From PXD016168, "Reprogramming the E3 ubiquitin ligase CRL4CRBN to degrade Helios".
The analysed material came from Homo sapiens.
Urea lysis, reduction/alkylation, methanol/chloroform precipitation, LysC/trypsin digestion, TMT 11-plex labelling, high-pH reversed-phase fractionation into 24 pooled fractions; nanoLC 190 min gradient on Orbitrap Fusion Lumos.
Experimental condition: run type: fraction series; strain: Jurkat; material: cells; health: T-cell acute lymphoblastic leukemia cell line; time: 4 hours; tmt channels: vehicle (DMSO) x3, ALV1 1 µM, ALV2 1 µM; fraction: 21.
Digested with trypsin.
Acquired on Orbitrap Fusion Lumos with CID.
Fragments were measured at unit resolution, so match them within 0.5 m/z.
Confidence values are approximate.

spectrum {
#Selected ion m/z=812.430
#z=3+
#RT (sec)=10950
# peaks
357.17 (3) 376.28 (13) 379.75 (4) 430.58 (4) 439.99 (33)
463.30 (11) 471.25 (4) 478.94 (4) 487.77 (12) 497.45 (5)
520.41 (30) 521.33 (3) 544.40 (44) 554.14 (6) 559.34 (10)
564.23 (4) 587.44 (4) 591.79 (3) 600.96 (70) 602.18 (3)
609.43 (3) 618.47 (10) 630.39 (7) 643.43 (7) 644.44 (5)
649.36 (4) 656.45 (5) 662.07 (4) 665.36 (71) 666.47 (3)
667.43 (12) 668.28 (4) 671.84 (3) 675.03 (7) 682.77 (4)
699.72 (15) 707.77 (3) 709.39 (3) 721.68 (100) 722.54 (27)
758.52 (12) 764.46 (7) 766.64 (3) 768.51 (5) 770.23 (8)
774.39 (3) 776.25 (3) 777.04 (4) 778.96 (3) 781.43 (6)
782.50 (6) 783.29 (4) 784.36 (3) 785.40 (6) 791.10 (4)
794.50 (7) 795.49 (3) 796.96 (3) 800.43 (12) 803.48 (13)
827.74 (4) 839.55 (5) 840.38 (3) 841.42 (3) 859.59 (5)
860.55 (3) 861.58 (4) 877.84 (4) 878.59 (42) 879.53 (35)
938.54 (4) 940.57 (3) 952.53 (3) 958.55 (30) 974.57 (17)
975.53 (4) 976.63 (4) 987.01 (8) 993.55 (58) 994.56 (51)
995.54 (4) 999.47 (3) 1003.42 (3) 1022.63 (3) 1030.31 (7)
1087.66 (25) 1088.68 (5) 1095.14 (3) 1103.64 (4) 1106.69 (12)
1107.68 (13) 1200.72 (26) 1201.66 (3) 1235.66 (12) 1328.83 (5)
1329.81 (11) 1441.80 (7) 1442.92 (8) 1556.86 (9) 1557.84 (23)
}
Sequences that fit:
  (+229.16)-DDVAQTDLLQ(+0.98)IDPNFGSK(+229.16) | good
Theoretical neutral mass: 2434.2633 Da
Explained intensity: 65%
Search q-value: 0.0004
From protein: Amino acid transporter heavy chain SLC3A2 (SLC3A2, P08195)
Protein positions: 270-287
Protein's organism: Homo sapiens
Precursor neutral mass: 2434.268 Da
Annotated peaks: y1 376.28, y2 463.30, y3 520.41, y4 667.43, y5 781.43, y6 878.59, y6^2 439.99, y7 993.55, y8 1106.69, y9 1235.66, y9^2 618.47, y10^2 675.03, y13^2 839.55, b3 559.34, b4 630.39, b5 758.52, b6 859.59, b7 974.57, b7^2 487.77, b8 1087.66, b8^2 544.40, b9 1200.72, b9^2 600.96, b10 1329.81, b10^2 665.36, b11 1442.92, b11^2 721.68, b12 1557.84, b15^2 958.55, b16^2 987.01, y5-17 764.46, y6-17 861.58, y3 13C 521.33, y4 13C 668.28, b9 13C 1201.66